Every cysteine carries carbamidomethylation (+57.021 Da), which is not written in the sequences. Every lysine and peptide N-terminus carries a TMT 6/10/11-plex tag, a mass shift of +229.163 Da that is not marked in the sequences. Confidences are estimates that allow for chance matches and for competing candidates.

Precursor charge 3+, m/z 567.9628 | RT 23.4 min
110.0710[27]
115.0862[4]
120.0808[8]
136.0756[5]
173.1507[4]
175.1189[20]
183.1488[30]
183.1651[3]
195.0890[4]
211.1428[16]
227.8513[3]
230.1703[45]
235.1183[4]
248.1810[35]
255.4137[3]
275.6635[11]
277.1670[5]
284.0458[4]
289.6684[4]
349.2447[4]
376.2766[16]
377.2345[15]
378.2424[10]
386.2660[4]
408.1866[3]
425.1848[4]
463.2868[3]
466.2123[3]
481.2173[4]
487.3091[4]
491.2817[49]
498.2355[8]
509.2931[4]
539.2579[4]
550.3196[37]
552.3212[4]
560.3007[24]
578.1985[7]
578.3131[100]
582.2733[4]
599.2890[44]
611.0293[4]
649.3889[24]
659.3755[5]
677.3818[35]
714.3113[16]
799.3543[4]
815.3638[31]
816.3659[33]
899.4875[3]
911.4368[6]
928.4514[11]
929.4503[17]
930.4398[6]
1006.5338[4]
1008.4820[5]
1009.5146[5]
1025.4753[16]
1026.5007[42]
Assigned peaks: 175.1189 is y1 +R; 599.2890 is y5; 714.3113 is y6 +D; 815.3638 is y7 +T; 408.1866 is y7++; 928.4514 is y8 +L; 377.2345 is b1 +F; 491.2817 is b2 +N; 578.3131 is b3 +S; 677.3818 is b4 +V; 481.2173 is y4-NH3; 1008.4820 is y9-NH3; 560.3007 is b3-H2O; 659.3755 is b4-H2O; 349.2447 is a1; 463.2868 is a2; 550.3196 is a3; 649.3889 is a4; 183.1488 is internal-PL-CO; 195.0890 is internal-GH; 211.1428 is internal-PL; 110.0710 is H immonium; 120.0808 is F immonium; 230.1703 is intact tag
First choice: FNSVPLTDTGHER 0.99
Theoretical neutral mass: 1700.8685 Da | Bond coverage: 9 of 12 | From protein: Macrophage colony-stimulating factor 1 (CSF1, P09603) | Residues: 471-483 | Taxon: Homo sapiens | Order not shown by the fragments: T9-E12

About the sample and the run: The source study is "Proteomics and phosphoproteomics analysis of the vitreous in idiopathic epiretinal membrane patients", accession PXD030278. Origin (species): Homo sapiens. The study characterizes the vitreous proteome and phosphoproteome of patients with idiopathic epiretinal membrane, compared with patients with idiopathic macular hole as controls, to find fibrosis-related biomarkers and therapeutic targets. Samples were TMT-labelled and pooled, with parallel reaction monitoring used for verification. Sample details: material: vitreous humor. Digested with trypsin. Recorded with HCD fragmentation (instrument: Orbitrap Exploris 480).